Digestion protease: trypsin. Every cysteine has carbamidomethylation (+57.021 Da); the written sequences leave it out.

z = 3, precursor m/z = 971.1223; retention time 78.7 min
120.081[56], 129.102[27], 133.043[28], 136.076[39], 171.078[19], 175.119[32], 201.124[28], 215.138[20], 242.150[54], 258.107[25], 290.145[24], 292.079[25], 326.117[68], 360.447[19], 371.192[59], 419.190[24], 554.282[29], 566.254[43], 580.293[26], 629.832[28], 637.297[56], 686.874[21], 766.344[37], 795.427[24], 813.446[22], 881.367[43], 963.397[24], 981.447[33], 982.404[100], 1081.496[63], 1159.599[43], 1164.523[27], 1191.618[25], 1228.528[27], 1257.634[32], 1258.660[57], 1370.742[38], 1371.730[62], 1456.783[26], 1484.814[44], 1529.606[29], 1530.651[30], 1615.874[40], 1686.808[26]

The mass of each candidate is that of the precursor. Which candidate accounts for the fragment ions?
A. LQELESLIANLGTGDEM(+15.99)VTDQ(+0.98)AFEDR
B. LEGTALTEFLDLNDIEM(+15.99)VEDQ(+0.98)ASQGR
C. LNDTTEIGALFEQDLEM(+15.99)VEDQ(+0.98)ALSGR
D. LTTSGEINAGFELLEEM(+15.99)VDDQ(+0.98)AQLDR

Option A, LQELESLIANLGTGDEM(+15.99)VTDQ(+0.98)AFEDR.

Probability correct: 99%
Labelled peaks: 120.081 -> Imm-F | 175.119 -> y1+ | 201.124 -> internal SL | 242.150 -> b2+ | 258.107 -> internal QE | 290.145 -> y2+ | 371.192 -> b3+ | 419.190 -> y3+ | 566.254 -> y4+ | 637.297 -> y5+ | 766.344 -> y6+ | 795.427 -> b7-H2O+ | 813.446 -> b7+ | 881.367 -> y7+ | 982.404 -> y8+ | 1081.496 -> y9+ | 1164.523 -> y10-CH4SO+ | 1228.528 -> y10+ | 1529.606 -> y13+